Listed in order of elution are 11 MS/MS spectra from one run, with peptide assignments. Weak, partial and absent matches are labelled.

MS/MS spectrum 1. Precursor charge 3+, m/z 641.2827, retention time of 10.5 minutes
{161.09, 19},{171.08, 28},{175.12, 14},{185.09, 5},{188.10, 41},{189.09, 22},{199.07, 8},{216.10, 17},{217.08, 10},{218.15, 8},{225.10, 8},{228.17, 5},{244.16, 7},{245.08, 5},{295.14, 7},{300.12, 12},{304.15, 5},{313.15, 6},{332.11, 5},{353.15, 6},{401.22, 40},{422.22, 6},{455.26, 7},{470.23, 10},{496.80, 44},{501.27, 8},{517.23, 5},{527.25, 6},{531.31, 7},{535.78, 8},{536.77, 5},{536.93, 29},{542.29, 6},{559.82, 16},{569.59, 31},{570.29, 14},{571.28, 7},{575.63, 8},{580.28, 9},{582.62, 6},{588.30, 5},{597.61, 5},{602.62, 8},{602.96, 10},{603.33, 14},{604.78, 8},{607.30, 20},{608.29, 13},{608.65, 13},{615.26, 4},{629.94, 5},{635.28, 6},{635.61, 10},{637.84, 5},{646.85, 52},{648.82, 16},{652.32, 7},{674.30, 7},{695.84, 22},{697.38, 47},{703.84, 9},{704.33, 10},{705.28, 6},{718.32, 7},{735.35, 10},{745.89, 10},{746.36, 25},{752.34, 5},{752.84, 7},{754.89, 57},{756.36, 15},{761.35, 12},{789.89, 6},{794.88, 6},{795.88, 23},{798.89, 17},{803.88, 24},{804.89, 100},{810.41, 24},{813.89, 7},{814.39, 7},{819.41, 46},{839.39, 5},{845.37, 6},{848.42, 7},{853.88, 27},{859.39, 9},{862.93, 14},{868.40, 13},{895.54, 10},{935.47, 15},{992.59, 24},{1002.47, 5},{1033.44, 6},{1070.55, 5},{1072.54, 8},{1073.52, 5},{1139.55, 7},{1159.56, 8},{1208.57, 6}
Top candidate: NTPSQHSHSIQHS[+79.9663]PER, very strong, 99%
Chemical formula: C75H117N28O30P
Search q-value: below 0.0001
Species: Mus musculus
Peak annotations: y1 (175.12), a2 (188.10), b2-NH3 (199.07), b2 (216.10), b3-H2O (295.14), y5-H3PO4++ (304.15), b3 (313.15), y5++ (353.15), y3 (401.22), y4-H3PO4 (470.23), y8++ (517.23), y9-H3PO4++ (536.77), y14+++ (569.59), y10-H3PO4++ (580.28), y5-H3PO4 (607.30), prec-H2O+++ (635.28), prec-NH3+++ (635.61), y11-H3PO4++ (648.82), y5 (705.28), y6-H3PO4 (735.35), b7 (752.34), y12-H2O++ (752.84), y13-H3PO4++ (756.36), y14-H3PO4++ (804.89), y14-NH3++ (845.37), y7-H3PO4 (848.42), y14++ (853.88), y8-H3PO4 (935.47), y8 (1033.44), y9-H3PO4 (1072.54), y10-H3PO4 (1159.56)

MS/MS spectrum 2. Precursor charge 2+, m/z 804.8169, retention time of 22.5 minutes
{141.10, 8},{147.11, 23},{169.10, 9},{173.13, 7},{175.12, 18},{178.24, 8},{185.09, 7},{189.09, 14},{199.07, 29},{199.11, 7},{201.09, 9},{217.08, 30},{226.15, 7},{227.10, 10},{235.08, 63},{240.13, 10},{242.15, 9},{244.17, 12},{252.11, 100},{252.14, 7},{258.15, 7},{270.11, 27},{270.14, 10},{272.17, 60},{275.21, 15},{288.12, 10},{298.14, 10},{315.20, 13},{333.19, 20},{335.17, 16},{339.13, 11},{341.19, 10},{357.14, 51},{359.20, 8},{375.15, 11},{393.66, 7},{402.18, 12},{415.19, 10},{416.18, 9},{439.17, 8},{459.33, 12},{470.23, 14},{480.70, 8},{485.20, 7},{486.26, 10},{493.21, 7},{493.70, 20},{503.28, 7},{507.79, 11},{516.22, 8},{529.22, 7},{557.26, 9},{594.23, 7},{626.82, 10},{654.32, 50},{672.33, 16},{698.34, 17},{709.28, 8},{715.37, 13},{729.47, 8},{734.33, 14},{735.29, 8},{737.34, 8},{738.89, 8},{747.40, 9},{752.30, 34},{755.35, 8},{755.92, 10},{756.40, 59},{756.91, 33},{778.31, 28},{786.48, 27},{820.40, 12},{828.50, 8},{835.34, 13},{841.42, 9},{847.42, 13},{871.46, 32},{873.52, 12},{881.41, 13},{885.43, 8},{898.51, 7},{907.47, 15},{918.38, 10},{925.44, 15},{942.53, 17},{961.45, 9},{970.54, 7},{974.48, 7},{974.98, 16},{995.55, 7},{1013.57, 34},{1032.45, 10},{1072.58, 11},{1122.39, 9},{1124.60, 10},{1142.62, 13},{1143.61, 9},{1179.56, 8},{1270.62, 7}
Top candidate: DTASLSTT[+79.9663]PSES[+79.9663]PR, moderate, 70%; else DTASLS[+79.9663]TTPSES[+79.9663]PR, very weak, 20%
The doubt is over which residue is modified.
Species: Mus musculus
Peak annotations (first sequence): y1 (175.12), a2 (189.09), b2-H2O (199.07), b2 (217.08), b3-H2O (270.11), y2 (272.17), b3 (288.12), y3-H3PO4 (341.19), b4-H2O (357.14), b4 (375.15), y3 (439.17), b5-H2O (470.23), b6-H2O (557.26), y6-H3PO4 (654.32), y6 (752.30), y7-H3PO4 (835.34)

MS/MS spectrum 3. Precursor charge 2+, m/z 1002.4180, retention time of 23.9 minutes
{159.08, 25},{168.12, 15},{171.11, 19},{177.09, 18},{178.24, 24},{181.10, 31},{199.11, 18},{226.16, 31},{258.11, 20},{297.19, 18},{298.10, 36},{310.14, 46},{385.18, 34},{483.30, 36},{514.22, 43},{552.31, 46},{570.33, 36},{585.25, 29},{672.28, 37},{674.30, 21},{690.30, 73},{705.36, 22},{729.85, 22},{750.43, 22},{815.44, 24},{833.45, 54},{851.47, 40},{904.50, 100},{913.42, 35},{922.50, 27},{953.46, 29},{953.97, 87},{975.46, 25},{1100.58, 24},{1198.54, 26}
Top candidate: KPASVSPTT[+79.9663]PTS[+79.9663]PTEGEAS, weak, 60%; else KPASVSPT[+79.9663]TPTS[+79.9663]PTEGEAS, very weak, 15%; else KPASVSPTT[+79.9663]PT[+79.9663]SPTEGEAS, very weak, 5%; else something else, very weak, 20%
The doubt is over which residue is modified.
Peak annotations (first sequence): y2-H2O (159.08), y2 (177.09), b2 (226.16), GEA internal (258.11), b3 (297.19), b5 (483.30), PTEGE internal (514.22), b6-H2O (552.31), b6 (570.33), PTEGEA internal (585.25), y7-H2O (672.28), y7 (690.30), b8-H2O (750.43), b9-H3PO4 (851.47)

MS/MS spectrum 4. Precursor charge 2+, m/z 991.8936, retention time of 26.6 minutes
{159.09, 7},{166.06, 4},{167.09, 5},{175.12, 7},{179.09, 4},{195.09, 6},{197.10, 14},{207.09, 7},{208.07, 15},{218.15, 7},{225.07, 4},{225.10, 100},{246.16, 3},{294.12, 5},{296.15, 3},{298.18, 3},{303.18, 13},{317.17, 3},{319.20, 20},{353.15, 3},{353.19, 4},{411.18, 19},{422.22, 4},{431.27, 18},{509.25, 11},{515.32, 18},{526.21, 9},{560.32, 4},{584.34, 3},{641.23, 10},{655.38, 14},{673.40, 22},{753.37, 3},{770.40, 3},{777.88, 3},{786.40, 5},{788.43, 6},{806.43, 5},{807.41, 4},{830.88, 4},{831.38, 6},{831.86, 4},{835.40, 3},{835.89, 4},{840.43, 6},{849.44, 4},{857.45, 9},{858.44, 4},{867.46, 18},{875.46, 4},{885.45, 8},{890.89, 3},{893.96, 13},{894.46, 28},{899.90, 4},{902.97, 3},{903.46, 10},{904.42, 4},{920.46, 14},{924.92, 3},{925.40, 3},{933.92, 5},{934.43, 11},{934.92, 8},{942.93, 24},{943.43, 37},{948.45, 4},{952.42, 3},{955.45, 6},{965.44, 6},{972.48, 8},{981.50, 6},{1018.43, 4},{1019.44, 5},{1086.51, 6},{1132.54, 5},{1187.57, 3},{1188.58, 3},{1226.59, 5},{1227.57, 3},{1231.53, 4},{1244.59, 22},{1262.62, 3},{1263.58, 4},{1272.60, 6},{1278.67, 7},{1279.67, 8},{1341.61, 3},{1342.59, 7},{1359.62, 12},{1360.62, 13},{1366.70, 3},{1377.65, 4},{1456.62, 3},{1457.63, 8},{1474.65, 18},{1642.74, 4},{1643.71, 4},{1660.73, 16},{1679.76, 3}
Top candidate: SHWDDGTNDS[+79.9663]DLEKGAR, strong, 85%; else something else, very weak, 15%
Chemical formula: C77H116N25O35P
Species: Mus musculus
Peak annotations: imm W (159.09), y1 (175.12), a2 (197.10), b2-H2O (207.09), b2 (225.10), y2 (246.16), y3 (303.18), b3 (411.18), y4 (431.27), b4 (526.21), y5 (560.32), b5 (641.23), y6-H2O (655.38), y6 (673.40), y7 (788.43), y15-H3PO4++ (830.88), y15-H3PO4++ M+1 (831.38), y8-H3PO4 (857.45), prec-H3PO4++ (942.93), prec-H3PO4++ M+1 (943.43), y9-H3PO4 (972.48), y10-H3PO4 (1086.51), y11-H3PO4 (1187.57), y11-H3PO4 M+1 (1188.58), y12-H3PO4 (1244.59), y13-H3PO4 (1359.62), y13-H3PO4 M+1 (1360.62), y14-H3PO4 (1474.65), y15-H3PO4 (1660.73)

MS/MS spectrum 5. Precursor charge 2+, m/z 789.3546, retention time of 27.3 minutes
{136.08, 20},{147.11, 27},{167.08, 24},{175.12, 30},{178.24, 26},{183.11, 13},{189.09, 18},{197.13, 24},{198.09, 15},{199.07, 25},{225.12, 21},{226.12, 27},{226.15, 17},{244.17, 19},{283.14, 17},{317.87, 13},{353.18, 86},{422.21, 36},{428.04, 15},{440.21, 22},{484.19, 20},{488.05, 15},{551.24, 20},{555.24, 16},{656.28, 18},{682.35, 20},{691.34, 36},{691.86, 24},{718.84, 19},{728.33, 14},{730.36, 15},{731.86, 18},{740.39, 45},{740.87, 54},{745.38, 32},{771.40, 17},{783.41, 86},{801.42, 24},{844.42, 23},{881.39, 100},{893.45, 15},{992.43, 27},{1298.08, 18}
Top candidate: [-17.0265]-QLQSEQPQTAAARS[+79.9663], strong, 85%; else something else, very weak, 15%
Chemical formula: C61H101N20O27P
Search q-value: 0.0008
Species: Mus musculus
Peak annotations: a2 (197.13), b2 (225.12), b3 (353.18), b4-H2O (422.21), b4 (440.21), y4 (484.19), y6 (656.28), y8-H3PO4 (783.41), y8 (881.39), y9-NH3 (992.43)

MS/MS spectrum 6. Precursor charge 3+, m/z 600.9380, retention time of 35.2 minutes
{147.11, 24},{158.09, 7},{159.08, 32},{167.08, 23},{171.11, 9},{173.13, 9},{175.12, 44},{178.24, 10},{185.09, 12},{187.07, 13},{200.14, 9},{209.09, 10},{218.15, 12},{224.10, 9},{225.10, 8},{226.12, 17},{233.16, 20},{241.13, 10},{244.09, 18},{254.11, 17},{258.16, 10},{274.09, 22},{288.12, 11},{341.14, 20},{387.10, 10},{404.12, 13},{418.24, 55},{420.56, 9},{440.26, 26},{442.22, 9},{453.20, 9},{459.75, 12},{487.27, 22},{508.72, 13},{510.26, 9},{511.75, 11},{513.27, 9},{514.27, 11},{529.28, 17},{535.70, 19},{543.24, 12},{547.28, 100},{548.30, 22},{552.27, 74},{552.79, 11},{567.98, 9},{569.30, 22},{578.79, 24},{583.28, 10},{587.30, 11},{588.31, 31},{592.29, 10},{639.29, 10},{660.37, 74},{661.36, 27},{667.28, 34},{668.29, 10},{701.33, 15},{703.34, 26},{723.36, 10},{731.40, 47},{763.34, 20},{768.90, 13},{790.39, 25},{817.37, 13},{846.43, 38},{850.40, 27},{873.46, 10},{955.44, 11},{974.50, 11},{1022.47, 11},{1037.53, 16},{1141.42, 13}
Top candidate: TRS[+79.9663]LEC[+57.0215]QDALETAAR, very strong, 98%
Chemical formula: C68H118N23O30PS
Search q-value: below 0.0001
Species: Mus musculus
Peak annotations: y1-NH3 (158.09), y1 (175.12), b2-NH3 (241.13), b2 (258.16), C[+57.0215]QD internal (404.12), y4 (418.24), b4-H3PO4 (440.26), y5-H2O (529.28), b8++ (535.70), y5 (547.28), b5-H3PO4 (569.30), a5 (639.29), y6 (660.37), b5 (667.28), y7 (731.40), y8 (846.43), y9 (974.50)

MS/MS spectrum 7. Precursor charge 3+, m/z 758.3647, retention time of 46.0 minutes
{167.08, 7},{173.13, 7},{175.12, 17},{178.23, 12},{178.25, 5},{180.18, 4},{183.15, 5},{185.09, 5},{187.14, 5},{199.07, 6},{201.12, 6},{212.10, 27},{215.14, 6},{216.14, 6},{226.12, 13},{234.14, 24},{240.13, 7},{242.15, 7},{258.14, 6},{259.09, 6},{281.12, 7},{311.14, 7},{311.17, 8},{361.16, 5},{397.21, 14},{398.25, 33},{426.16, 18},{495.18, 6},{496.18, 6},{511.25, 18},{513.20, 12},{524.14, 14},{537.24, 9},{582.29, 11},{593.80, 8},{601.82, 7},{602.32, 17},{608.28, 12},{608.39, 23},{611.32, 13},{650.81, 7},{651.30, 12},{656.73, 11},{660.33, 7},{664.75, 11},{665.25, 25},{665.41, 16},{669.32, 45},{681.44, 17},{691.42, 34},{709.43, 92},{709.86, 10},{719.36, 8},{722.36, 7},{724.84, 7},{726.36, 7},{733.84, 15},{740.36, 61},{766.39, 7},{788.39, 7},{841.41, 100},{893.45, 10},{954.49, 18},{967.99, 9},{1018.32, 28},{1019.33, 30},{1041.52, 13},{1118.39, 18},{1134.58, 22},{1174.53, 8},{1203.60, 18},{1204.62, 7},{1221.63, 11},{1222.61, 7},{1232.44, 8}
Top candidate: LQRPLTPGS[+79.9663]SDSLTASANYSK, weak, 55%; else LQRPLTPGSS[+79.9663]DSLTASANYSK, weak, 45%
The doubt is over which residue is modified.
Species: Mus musculus
Peak annotations (first sequence): SL-CO internal (173.13), LT-CO internal (187.14), SL internal (201.12), LT internal (215.14), y2-H2O (216.14), y2 (234.14), b2 (242.15), y3 (397.21), b3 (398.25), y4 (511.25), PGS[+79.9663]SD internal (524.14), y5 (582.29), b11-NH3++ (608.28), b5 (608.39), b12-H3PO4++ (611.32), y6 (669.32), a6 (681.44), b6-H2O (691.42), b6 (709.43), y15-H3PO4++ (733.84), y7 (740.36), y8 (841.41), y9 (954.49), y10 (1041.52), b11-H3PO4 (1134.58), b12-H3PO4 (1221.63)

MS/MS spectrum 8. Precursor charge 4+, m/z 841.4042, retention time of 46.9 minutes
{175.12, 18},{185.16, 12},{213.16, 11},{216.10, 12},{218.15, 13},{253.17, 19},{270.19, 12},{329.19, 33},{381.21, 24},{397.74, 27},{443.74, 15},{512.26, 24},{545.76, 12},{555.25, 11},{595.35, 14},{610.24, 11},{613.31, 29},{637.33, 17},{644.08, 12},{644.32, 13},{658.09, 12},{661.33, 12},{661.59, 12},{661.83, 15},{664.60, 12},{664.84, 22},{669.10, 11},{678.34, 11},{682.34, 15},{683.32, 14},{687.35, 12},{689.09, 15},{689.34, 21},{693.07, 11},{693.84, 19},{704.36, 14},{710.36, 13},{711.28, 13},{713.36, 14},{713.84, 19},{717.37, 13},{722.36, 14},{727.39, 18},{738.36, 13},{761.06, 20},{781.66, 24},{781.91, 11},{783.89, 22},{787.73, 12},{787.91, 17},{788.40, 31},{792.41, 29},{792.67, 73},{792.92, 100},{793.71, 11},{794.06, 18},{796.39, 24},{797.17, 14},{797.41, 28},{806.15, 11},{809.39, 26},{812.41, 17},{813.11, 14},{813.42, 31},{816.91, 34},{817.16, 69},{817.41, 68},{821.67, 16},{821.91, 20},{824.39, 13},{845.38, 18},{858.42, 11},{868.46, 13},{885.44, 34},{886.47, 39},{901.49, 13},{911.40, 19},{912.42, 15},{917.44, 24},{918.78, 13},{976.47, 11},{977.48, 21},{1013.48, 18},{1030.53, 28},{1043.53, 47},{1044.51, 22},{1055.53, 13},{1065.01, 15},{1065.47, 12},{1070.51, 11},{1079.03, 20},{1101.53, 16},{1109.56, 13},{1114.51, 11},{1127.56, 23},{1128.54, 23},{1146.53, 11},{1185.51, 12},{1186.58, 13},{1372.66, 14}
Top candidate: none found

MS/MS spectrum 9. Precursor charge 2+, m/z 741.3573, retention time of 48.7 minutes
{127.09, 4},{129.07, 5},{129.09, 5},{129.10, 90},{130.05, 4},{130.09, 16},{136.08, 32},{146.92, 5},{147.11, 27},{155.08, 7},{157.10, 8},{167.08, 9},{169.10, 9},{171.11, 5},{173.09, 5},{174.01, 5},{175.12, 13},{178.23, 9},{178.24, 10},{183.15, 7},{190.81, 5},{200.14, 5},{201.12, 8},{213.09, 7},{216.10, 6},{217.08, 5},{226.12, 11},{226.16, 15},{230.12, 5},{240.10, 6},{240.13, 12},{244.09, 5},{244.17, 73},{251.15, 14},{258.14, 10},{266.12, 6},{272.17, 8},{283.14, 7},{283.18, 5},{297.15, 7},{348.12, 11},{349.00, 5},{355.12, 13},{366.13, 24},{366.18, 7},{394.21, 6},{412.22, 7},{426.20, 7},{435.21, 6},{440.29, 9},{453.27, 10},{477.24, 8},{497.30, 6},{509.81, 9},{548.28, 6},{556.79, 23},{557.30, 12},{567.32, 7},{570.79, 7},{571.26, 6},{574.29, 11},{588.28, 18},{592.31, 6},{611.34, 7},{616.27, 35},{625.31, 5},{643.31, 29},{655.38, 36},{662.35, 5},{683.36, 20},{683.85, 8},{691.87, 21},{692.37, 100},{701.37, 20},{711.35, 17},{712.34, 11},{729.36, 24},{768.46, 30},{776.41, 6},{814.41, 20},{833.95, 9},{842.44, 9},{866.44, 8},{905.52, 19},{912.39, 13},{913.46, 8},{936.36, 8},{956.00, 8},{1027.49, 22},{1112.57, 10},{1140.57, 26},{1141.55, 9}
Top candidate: YSDLHISQT[+79.9663]LPK, strong, 90%; else YSDLHIS[+79.9663]QTLPK, very weak, 5%
The doubt is over which residue is modified.
Chemical formula: C63H101N16O23P
Species: Mus musculus
Peak annotations (first sequence): y1-H2O (129.10), y1-NH3 (130.09), imm Y (136.08), y1 (147.11), IS internal (201.12), SQ internal (216.10), y2-H2O (226.16), y2 (244.17), LH internal (251.15), b3-H2O (348.12), b3 (366.13), DLH internal (366.18), y4-H3PO4 (440.29), y8-H3PO4++ (453.27), y9-H3PO4++ (509.81), y10-H3PO4++ (567.32), b10-H3PO4++ (570.79), a5 (588.28), b5 (616.27), y6-H3PO4 (655.38), prec-H3PO4++ (692.37), b6-H2O (711.35), b6 (729.36), y7-H3PO4 (768.46), y7 (866.44), y8-H3PO4 (905.52), b9-H3PO4 (1027.49), b10-H3PO4 (1140.57)

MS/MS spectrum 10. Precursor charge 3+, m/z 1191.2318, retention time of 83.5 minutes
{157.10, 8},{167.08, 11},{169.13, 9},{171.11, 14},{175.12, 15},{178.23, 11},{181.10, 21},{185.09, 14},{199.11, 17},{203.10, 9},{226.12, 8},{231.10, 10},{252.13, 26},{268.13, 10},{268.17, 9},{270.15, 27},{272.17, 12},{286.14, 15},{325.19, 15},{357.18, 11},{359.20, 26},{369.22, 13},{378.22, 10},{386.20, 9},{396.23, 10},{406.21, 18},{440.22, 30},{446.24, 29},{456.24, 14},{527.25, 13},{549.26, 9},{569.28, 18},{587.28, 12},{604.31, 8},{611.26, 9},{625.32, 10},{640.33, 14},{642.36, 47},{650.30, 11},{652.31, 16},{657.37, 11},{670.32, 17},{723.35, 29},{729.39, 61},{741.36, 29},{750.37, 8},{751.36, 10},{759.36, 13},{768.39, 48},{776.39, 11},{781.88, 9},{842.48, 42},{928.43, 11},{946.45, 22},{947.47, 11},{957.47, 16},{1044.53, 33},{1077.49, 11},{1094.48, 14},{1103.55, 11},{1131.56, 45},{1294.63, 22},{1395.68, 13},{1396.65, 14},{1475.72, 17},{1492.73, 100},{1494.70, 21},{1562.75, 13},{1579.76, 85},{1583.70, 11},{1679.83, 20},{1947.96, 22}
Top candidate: SS[+79.9663]PGLYTAPVQDSLQPTAVSPTYSSDISPVSPSR, weak, 55%; else S[+79.9663]SPGLYTAPVQDSLQPTAVSPTYSSDISPVSPSR, very weak, 25%; else SSPGLYT[+79.9663]APVQDSLQPTAVSPTYSSDISPVSPSR, very weak, 10%
The doubt is over which residue is modified.
Species: Mus musculus
Peak annotations (first sequence): SP-CO internal (157.10), SP-H2O internal (167.08), GL internal (171.11), y1 (175.12), PT-H2O internal (181.10), SP internal (185.09), PT internal (199.11), QP internal (226.12), TAP-H2O internal (252.13), SPT-H2O internal (268.13), PGL internal (268.17), TAP internal (270.15), SPT internal (286.14), PVQ internal (325.19), y3 (359.20), TAPV internal (369.22), PVQD internal (440.22), y4 (446.24), PTAVS internal (456.24), b6-H3PO4 (587.28), y6-NH3 (625.32), PVQDSL internal (640.33), y6 (642.36), y7 (729.39), b8-H3PO4 (759.36), y8 (842.48), y10 (1044.53), y11 (1131.56), y12 (1294.63), y13 (1395.68), y14 (1492.73), y15 (1579.76), y19 (1947.96)

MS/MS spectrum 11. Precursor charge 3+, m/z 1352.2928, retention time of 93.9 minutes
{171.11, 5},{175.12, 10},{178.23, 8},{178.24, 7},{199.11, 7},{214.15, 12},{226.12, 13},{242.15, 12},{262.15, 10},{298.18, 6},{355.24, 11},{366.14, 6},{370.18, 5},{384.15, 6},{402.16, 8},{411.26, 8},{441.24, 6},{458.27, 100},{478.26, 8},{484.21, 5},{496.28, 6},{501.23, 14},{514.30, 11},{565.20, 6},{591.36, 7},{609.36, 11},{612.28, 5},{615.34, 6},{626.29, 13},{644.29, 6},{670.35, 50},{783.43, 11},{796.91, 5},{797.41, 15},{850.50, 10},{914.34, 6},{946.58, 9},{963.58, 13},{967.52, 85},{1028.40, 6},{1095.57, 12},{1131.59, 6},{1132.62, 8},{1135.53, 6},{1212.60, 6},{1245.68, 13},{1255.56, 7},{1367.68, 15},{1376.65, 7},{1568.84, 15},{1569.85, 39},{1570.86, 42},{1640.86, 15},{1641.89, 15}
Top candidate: QILPTPSLIPTIEEEDS[+79.9663]DEDC[+57.0215]PQGSQQPSLPDPVSR, weak, 45%; else QILPTPSLIPT[+79.9663]IEEEDSDEDC[+57.0215]PQGSQQPSLPDPVSR, weak, 40%; else something else, very weak, 15%
The doubt is over which residue is modified.
Species: Mus musculus
Peak annotations (first sequence): PT-CO internal (171.11), y1 (175.12), PT internal (199.11), a2 (214.15), PQ internal (226.12), b2 (242.15), y2 (262.15), PSL internal (298.18), b3 (355.24), PSLI internal (411.26), y4-NH3 (441.24), y4 (458.27), PTPSL internal (496.28), PTPSLI internal (609.36), PQGSQQ internal (626.29), y6 (670.35), y7 (783.43), y15++ (796.91), b8 (850.50), b9 (963.58), y9 (967.52), y10 (1095.57), y13 (1367.68)

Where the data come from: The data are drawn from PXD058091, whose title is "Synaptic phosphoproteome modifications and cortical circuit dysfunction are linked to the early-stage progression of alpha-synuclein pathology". Organism of origin: Mus musculus. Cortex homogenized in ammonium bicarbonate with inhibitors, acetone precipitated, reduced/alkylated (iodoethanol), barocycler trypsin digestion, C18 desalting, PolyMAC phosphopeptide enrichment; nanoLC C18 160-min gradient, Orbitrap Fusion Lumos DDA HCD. Sample conditions: strain: C57; material: sensorimotor cortex homogenate; treatment: monomeric alpha-synuclein (control); time: 3 months post-injection; extract: phosphopeptide enrichment (PolyMAC). The digestion used trypsin. Fragmentation by HCD; spectra measured on Orbitrap Fusion Lumos.